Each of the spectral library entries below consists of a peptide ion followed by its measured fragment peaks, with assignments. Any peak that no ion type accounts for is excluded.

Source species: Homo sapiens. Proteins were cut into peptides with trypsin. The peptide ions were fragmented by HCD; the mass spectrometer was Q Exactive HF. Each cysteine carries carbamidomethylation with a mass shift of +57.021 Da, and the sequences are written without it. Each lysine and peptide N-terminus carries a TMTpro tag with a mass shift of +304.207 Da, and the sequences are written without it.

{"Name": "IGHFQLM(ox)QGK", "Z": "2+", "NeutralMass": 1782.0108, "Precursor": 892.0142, "mz_values": [305.214, 390.304, 418.299, 451.320, 475.320, 508.342, 584.385, 612.379, 619.376, 636.401, 719.437, 731.453, 759.449, 783.435, 832.522, 859.513, 860.015, 887.507, 960.582, 972.595, 1000.592, 1083.630, 1107.653, 1211.691, 1244.707, 1301.730], "intensity_values": [48, 43, 84, 29, 30, 47, 39, 57, 11, 34, 55, 34, 47, 13, 30, 12, 100, 67, 19, 21, 39, 22, 25, 12, 12, 30], "ion": ["cleaved tag", "a1", "b1", "y1", "b2", "y2", "a3", "b3", "y3-NH3", "y3", "y4-CH4SO", "a4", "b4", "y4", "y5-CH4SO", "a5", "parent-CH4SO 2+", "b5", "y6-CH4SO", "a6", "b6", "b7-CH4SO", "y7-CH4SO", "b8-CH4SO", "y8-CH4SO", "y9-CH4SO"]}
How sure: 99%

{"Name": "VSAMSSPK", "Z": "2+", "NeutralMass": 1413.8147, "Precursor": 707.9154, "mz_values": [305.214, 376.288, 404.283, 451.320, 491.315, 534.357, 544.343, 548.373, 562.353, 635.405, 693.393, 722.438, 780.425, 839.463, 849.448, 853.479, 867.458, 924.517, 1011.548], "intensity_values": [33, 26, 52, 32, 18, 6, 6, 100, 30, 26, 29, 26, 25, 8, 18, 13, 26, 9, 22], "ion": ["cleaved tag", "a1", "b1", "y1", "b2", "a3", "b3-H2O", "y2", "b3", "y3", "b4", "y4", "b5", "a6", "b6-H2O", "y5", "b6", "y6", "y7"]}
How sure: 99%

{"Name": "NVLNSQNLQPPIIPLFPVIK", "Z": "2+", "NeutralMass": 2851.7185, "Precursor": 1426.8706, "mz_values": [183.149, 211.144, 305.215, 308.197, 358.213, 419.258, 421.281, 451.320, 490.332, 518.327, 554.334, 564.405, 603.421, 631.412, 667.418, 745.454, 760.527, 832.486, 907.596, 942.535, 960.545, 1074.588, 1117.733, 1159.676, 1170.651, 1187.672, 1230.816, 1231.818, 1287.732, 1298.707, 1315.731, 1538.008, 1539.009], "intensity_values": [6, 8, 7, 14, 6, 25, 30, 55, 11, 30, 5, 32, 6, 36, 6, 26, 100, 12, 23, 4, 16, 28, 54, 6, 6, 34, 6, 7, 8, 15, 58, 22, 39], "ion": ["internal PI-CO", "internal PI", "cleaved tag", "internal PPI", "internal PLF", "b1", "internal PPII", "y1", "a2", "b2", "internal PLFPV", "y2", "a3", "b3", "internal PLFPVI", "b4", "y4", "b5", "y5", "b6-H2O", "b6", "b7", "y7", "a8", "b8-NH3", "b8", "y8", "y8 isotope", "a9", "b9-NH3", "b9", "y11", "y11 isotope"]}
How sure: 99%

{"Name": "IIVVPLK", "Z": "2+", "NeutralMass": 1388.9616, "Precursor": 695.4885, "mz_values": [305.214, 390.304, 418.298, 451.320, 503.387, 531.383, 564.405, 602.457, 630.451, 661.457, 729.519, 760.527, 859.591], "intensity_values": [35, 39, 86, 63, 4, 50, 7, 6, 65, 100, 44, 16, 4], "ion": ["cleaved tag", "a1", "b1", "y1", "a2", "b2", "y2", "a3", "b3", "y3", "b4", "y4", "y5"]}
How sure: 98%

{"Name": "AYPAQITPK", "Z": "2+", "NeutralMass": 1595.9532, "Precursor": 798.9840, "mz_values": [297.156, 305.214, 348.257, 376.252, 410.240, 451.320, 511.322, 539.315, 548.373, 631.411, 649.421, 707.409, 762.505, 807.469, 835.464, 873.539, 890.562, 920.551, 948.548, 961.605, 1049.596, 1058.654, 1221.717], "intensity_values": [14, 15, 13, 66, 5, 20, 16, 64, 100, 3, 29, 11, 8, 5, 25, 3, 3, 3, 14, 3, 15, 19, 5], "ion": ["internal PAQ", "cleaved tag", "a1", "b1", "internal PAQI", "y1", "a2", "b2", "y2", "y3-H2O", "y3", "b4", "y4", "a5", "b5", "y5-NH3", "y5", "a6", "b6", "y6", "b7", "y7", "y8"]}
How sure: 99%